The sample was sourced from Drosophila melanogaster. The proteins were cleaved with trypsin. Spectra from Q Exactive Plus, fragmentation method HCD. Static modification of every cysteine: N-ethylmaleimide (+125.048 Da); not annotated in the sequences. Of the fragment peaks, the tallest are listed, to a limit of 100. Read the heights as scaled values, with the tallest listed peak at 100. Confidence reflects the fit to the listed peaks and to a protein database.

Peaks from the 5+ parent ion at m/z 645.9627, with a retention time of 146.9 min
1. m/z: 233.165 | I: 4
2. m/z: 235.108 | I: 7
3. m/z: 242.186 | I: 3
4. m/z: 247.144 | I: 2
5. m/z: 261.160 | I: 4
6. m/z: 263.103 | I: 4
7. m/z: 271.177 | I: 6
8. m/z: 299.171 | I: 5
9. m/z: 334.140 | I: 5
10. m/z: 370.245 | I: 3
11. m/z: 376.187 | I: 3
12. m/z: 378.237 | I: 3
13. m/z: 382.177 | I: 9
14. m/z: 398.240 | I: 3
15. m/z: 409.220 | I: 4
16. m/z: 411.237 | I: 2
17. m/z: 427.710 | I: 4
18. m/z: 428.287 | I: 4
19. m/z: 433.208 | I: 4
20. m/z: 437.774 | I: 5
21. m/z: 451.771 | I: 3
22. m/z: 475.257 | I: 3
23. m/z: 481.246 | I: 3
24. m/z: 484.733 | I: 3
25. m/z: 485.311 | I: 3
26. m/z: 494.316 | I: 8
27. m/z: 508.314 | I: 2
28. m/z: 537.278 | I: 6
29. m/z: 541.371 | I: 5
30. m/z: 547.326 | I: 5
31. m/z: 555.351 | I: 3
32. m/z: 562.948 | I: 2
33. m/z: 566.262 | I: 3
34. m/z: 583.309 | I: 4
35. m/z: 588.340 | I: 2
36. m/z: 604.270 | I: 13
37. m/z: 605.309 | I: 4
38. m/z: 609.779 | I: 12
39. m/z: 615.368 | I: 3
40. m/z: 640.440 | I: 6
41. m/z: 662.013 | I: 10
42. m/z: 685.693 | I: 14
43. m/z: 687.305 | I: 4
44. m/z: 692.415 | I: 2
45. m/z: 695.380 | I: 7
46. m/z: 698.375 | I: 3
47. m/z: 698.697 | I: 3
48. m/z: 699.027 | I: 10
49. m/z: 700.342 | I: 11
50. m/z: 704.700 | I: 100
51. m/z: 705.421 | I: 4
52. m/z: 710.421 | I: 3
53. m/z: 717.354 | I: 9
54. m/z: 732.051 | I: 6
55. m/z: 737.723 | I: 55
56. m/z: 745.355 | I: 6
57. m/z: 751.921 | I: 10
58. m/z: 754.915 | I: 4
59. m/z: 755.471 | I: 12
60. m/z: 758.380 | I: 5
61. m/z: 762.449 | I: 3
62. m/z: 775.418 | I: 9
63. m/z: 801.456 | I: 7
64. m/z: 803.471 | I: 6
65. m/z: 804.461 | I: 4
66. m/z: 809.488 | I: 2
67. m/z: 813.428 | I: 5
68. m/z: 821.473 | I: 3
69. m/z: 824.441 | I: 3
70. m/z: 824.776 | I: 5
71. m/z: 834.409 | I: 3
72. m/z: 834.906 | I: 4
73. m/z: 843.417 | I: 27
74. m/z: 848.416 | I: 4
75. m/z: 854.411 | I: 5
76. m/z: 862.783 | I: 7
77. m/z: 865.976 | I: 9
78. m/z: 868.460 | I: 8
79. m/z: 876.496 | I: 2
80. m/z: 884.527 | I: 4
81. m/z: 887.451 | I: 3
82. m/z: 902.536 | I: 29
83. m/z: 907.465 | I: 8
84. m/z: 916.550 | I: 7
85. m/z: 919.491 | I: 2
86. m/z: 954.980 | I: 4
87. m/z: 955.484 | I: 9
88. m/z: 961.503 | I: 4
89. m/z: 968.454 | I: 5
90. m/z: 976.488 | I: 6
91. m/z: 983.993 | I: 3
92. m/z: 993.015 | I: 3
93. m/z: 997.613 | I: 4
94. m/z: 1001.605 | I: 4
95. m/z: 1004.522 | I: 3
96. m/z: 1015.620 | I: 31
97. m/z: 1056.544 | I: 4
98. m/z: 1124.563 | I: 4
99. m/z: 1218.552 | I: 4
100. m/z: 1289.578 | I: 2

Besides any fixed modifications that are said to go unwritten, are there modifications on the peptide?
The answer is no.

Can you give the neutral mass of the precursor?
First m/z − 1.00728, then × 5: 3224.777 Da.

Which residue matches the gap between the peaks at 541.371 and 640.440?
That is a gap of 99.069, so it matches valine (V) (residue mass 99.068).

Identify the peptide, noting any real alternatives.
#1 IKSVLVDFLVGAGIKPVSIASYNHLGNNDGK (very high, 99%)

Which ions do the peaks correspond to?
433.21 y4, 604.27 y6 +GN, 717.35 y7 +L, 854.41 y8 +H, 427.71 y8(2+), 968.45 y9 +N, 484.73 y9(2+), 566.26 y10(2+) +Y, 1218.55 y11 +S, 609.78 y11(2+), 1289.58 y12 +A, 745.36 y14(2+) +SI, 843.42 y16(2+) +PV, 907.47 y17(2+) +K, 605.31 y17(3+), 662.01 y19(3+) +GI, 685.69 y20(3+) +A, 1056.54 y21(2+) +G, 704.70 y21(3+), 737.72 y22(3+) +V, 775.42 y23(3+) +L, 824.44 y24(3+) +F, 862.78 y25(3+) +D, 242.19 b2 +IK, 428.29 b4 +SV, 541.37 b5 +L, 640.44 b6 +V, 755.47 b7 +D, 378.24 b7(2+), 902.54 b8 +F, 451.77 b8(2+), 1015.62 b9 +L, 508.31 b9(2+), 834.41 y16-H2O(2+), 834.91 y16-NH3(2+), 884.53 b8-H2O, 997.61 b9-H2O, 233.17 FL-CO internal, 235.11 DF-CO internal, 261.16 FL internal, 263.10 DF internal, 299.17 GAGI internal, 370.25 AGIK internal, 376.19 DFL internal, 475.26 LVDF internal, 824.78 y24(3+) iso1

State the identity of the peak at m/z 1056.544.
For m/z 1056.544, the assignment is y21(2+): the last 21 residues (GAGIKPVSIASYNHLGNNDGK), charge 2+.

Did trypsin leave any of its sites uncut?
Cleavage did not occur after K2; the total is 1.

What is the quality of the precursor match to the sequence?
Calculation gives m/z 645.9584, hence an error of +6.6 ppm.